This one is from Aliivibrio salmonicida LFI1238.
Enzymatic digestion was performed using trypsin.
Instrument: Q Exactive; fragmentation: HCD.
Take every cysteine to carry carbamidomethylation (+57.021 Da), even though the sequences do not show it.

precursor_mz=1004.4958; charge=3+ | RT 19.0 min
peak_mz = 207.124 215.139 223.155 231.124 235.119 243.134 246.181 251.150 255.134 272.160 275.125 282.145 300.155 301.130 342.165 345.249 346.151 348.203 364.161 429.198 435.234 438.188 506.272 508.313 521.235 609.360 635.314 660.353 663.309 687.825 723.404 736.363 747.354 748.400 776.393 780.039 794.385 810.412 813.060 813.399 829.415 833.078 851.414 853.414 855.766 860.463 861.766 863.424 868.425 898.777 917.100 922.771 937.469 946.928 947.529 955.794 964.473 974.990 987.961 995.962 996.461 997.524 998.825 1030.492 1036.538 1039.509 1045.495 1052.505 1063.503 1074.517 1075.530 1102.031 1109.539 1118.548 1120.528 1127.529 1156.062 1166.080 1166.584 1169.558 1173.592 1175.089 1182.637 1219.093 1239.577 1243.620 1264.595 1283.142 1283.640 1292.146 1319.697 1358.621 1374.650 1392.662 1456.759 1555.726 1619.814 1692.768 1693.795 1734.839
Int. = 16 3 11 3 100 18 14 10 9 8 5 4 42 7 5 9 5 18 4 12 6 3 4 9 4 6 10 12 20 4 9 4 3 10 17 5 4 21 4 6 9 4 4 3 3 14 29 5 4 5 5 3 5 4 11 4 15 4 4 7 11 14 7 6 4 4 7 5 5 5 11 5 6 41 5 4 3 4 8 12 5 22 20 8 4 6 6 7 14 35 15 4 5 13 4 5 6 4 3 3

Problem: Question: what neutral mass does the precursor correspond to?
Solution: From (m/z − 1.00728) × 3 we get 3010.466 Da.

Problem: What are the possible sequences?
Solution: DALEPHISAETLDYHHGKHHNTYVVK
Confidence in the match: 99%

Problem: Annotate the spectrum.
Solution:
207.124 → int PH-CO
215.139 → int TL
223.155 → int HI-CO
235.119 → int PH
243.134 → int LE
246.181 → y2
251.150 → int HI
272.160 → a3
275.125 → int HH
282.145 → b3-H2O
300.155 → b3
301.130 → int YH
345.249 → y3
346.151 → int EPH-H2O
348.203 → int PHI
364.161 → int EPH
429.198 → b4
435.234 → int PHIS
438.188 → int YHH
506.272 → int PHISA
508.313 → y4
609.360 → y5
635.314 → a6
660.353 → y11 2+
663.309 → b6
687.825 → b13-H2O 2+
723.404 → y6
748.400 → a7
776.393 → b7
810.412 → y13 2+
860.463 → y7
863.424 → b8
974.990 → y16 2+
997.524 → y8
998.825 → p-NH3 3+
1039.509 → y17 2+
1045.495 → b10-H2O
1063.503 → b10
1109.539 → y19-H2O 2+
1118.548 → y19 2+
1166.080 → y20-H2O 2+
1166.584 → y20-NH3 2+
1175.089 → y20 2+
1182.637 → y10
1243.620 → y21 2+
1283.142 → y22-H2O 2+
1283.640 → y22-NH3 2+
1292.146 → y22 2+
1319.697 → y11
1374.650 → b13-H2O
1392.662 → b13
1456.759 → y12
1555.726 → b14
1619.814 → y13
1734.839 → y14

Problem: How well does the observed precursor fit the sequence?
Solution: From the calculated m/z, 1004.4968, an error of -1.0 ppm follows.

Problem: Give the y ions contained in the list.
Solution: y2, y3, y4, y5, y6, y7, y8, y10, y11, y12, y13, y14, y16, y17, y19, y20, y21 and y22.